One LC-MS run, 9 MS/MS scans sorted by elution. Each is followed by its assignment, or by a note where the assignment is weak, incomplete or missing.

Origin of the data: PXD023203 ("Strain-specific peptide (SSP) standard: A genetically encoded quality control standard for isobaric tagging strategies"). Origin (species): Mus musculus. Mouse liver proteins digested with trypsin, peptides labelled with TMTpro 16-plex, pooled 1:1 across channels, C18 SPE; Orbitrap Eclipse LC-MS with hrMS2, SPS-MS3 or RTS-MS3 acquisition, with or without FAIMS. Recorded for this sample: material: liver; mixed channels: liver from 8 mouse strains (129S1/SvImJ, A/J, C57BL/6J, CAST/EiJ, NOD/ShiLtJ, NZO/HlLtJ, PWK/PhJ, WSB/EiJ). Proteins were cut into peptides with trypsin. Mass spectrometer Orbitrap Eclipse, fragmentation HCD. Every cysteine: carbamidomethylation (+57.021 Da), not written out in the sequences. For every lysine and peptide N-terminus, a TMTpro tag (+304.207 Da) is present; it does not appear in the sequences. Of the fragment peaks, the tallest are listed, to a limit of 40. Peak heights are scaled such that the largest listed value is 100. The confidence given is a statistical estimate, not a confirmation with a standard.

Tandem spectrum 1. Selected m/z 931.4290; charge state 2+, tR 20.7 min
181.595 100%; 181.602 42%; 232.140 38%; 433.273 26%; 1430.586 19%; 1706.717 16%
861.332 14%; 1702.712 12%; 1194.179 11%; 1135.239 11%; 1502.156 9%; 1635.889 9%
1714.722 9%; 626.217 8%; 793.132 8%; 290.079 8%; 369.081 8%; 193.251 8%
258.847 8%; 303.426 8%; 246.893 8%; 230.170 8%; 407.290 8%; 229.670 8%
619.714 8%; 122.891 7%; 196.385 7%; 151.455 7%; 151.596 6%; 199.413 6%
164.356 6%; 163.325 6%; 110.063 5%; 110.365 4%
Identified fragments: no ion series assigned
Leading candidate: unassigned
Observed mass: 1860.843 Da

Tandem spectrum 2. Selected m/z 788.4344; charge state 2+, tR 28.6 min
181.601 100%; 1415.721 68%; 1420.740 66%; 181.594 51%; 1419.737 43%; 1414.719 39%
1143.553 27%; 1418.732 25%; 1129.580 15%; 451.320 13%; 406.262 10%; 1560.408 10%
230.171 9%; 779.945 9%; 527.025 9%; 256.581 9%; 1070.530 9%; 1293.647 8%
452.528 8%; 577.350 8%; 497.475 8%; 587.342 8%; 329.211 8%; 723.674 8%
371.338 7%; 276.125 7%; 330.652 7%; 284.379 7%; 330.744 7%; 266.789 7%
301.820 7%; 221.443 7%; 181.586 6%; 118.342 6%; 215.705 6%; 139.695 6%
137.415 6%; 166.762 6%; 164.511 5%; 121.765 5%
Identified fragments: no ion series assigned
Leading candidate: no peptide assigned
Observed mass: 1574.854 Da

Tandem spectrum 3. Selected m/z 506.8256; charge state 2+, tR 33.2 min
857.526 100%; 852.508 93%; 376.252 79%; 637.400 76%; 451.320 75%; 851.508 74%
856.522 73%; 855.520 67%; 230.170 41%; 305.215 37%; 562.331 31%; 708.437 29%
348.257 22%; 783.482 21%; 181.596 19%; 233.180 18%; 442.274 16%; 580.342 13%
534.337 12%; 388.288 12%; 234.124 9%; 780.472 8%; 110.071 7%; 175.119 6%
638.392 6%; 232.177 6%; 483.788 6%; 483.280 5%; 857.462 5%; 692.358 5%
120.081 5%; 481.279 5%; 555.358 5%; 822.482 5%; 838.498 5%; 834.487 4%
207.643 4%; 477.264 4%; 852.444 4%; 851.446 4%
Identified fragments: no ion series assigned
Leading candidate: no confident match
Observed mass: 1011.637 Da

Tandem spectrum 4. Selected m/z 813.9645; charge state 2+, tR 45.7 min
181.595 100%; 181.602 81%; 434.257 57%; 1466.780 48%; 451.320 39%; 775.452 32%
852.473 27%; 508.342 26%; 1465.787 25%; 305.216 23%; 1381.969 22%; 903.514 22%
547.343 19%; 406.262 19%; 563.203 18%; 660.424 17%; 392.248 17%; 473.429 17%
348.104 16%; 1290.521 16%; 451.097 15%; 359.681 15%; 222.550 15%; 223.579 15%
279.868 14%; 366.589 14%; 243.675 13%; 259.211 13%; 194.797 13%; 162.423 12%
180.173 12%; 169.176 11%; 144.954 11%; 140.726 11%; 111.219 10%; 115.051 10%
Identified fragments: 451.320: y1 +K, 508.342: y2 +G, 852.473: y5 +QSE, 434.257: b1 +E, 547.343: b2 +I, 660.424: b3 +I, 775.452: b4 +D, 903.514: b5 +Q, 406.262: a1, 305.216: tag ion
Leading candidate: EIIDQSEGK
Conf.: 95%
Protein: Sulfotransferase (Sult5a1, Q91X36) | Observed mass: 1625.914 Da

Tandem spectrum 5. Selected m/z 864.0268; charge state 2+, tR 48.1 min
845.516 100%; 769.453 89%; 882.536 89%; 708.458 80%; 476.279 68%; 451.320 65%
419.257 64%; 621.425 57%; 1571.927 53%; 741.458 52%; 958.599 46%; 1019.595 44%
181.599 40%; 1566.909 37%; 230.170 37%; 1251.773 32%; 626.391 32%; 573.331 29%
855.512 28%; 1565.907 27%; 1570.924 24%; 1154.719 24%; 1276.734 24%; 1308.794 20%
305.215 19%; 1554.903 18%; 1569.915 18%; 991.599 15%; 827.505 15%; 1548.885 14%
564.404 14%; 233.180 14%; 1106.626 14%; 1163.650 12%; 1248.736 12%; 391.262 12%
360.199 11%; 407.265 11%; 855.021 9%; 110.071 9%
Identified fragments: 451.320: y1 +K, 564.404: y2 +I, 621.425: y3 +G, 708.458: y4 +S, 845.516: y5 +H, 958.599: y6 +I, 1154.719: y8 +PV, 1251.773: y9 +P, 626.391: y9++, 1308.794: y10 +G, 419.257: b1 +N, 476.279: b2 +G, 573.331: b3 +P, 769.453: b5 +PV, 882.536: b6 +I, 1019.595: b7 +H, 1106.626: b8 +S, 1163.650: b9 +G, 1276.734: b10 +I, 827.505: y5-H2O, 391.262: a1, 741.458: a5, 991.599: a7, 1248.736: a10, 855.021: precursor-H2O++, 855.512: precursor-NH3++, 407.265: internal PPVI, 110.071: imm H, 305.215: tag ion
Leading candidate: NGPPVIHSGIK
Conf.: 99%
Protein: Uricase (Uox, P25688) | Observed mass: 1726.039 Da

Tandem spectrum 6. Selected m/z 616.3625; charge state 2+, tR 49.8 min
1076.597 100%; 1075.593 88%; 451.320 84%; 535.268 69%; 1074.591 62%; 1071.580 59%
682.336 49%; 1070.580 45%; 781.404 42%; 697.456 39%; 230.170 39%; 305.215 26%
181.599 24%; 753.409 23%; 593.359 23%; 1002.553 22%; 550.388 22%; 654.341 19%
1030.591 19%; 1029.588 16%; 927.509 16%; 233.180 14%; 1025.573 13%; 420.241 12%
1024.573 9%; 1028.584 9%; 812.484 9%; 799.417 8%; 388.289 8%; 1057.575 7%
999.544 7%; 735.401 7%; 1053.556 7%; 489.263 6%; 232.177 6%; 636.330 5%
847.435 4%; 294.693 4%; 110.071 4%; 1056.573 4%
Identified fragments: no ion series assigned
Leading candidate: no reliable match
Observed mass: 1230.710 Da

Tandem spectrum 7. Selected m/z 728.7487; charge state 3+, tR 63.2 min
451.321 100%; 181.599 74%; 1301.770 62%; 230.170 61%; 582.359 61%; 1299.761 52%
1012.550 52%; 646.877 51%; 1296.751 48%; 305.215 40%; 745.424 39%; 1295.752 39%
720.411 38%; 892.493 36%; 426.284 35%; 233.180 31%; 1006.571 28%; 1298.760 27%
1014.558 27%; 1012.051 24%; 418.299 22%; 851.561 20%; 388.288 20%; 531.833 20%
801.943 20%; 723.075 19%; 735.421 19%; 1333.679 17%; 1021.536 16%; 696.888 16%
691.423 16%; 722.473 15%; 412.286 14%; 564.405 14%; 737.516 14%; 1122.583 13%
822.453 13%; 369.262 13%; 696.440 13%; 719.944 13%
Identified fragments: 451.321: y1 +K, 582.359: y2 +M, 745.424: y3 +Y, 892.493: y4 +F, 1021.536: y5 +E, 1122.583: y6 +T, 1333.679: y8 +PN, 737.516: b1 +K, 369.262: b1++, 851.561: b2 +N, 426.284: b2++, 531.833: b4++ +PN, 646.877: b6++ +TE, 720.411: b7++ +F, 801.943: b8++ +Y, 723.075: precursor-NH3+++, 305.215: tag ion
Leading candidate: KNPNTEFYMK
Conf.: 99%
Observed mass: 2183.224 Da

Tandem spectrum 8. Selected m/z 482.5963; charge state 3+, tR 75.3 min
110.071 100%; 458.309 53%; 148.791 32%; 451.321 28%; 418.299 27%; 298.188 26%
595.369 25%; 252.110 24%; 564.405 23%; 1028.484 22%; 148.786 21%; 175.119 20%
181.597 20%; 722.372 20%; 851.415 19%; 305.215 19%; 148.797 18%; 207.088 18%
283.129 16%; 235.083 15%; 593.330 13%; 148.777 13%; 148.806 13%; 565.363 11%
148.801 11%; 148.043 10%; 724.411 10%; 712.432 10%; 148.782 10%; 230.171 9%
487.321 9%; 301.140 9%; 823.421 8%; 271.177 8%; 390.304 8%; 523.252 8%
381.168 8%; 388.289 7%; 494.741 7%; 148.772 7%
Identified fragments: no ion series assigned
Leading candidate: unidentified
Observed mass: 1444.767 Da

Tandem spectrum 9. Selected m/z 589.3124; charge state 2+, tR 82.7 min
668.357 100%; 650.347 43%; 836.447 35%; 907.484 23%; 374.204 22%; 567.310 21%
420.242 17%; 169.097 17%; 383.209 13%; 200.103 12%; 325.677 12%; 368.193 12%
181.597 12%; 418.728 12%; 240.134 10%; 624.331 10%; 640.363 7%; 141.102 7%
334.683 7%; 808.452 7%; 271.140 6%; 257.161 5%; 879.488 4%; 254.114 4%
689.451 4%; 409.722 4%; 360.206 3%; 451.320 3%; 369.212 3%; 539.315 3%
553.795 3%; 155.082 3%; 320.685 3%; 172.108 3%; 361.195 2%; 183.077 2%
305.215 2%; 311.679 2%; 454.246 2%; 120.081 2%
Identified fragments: no ion series assigned
Leading candidate: not identified
Observed mass: 1176.610 Da